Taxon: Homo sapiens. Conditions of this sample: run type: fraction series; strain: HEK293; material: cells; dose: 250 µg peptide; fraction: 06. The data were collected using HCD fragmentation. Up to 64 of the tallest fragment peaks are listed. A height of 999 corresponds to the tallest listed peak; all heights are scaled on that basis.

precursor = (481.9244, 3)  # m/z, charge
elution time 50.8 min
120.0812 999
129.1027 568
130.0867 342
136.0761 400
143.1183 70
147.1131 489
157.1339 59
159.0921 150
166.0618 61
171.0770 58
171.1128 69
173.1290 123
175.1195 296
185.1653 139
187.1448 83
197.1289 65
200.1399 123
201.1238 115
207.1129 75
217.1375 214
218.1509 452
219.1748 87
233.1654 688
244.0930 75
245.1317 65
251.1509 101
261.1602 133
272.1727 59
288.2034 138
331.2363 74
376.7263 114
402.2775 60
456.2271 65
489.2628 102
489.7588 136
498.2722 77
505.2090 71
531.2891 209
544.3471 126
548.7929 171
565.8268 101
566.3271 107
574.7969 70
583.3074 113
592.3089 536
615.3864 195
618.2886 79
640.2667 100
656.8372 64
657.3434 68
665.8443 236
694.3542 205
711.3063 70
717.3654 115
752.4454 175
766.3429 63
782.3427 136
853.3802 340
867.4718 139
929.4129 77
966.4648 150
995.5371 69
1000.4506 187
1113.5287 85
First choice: IFSTQDHAAAAIAK - 99%
Mods: none | Elemental formula: C64H102N18O20 | Theoretical neutral mass: 1442.7518 Da | Precursor error: -0.3 ppm | Share of listed intensity explained: 59% | From protein: Adenosylhomocysteinase (AHCY, P23526) | Residues whose order the peaks leave open: none
Ion assignments: 120.0812 -> Imm-F | 129.1027 -> y(1)-H2O | 130.0867 -> y(1)-NH3 | 147.1131 -> y(1) | 200.1399 -> y(2)-H2O | 201.1238 -> y(2)-NH3 | 218.1509 -> y(2) | 233.1654 -> a(2) | 244.0930 -> int QD | 261.1602 -> b(2) | 331.2363 -> y(3) | 376.7263 -> y(8)^2 | 402.2775 -> y(4) | 489.2628 -> y(10)-H2O^2 | 489.7588 -> y(10)-NH3^2 | 498.2722 -> y(10)^2 | 544.3471 -> y(6) | 548.7929 -> y(11)^2 | 583.3074 -> y(12)-H2O^2 | 592.3089 -> y(12)^2 | 615.3864 -> y(7) | 656.8372 -> y(13)-H2O^2 | 657.3434 -> y(13)-H2O^2 13C | 665.8443 -> y(13)^2 | 752.4454 -> y(8) | 867.4718 -> y(9) | 995.5371 -> y(10) | 1113.5287 -> b(11)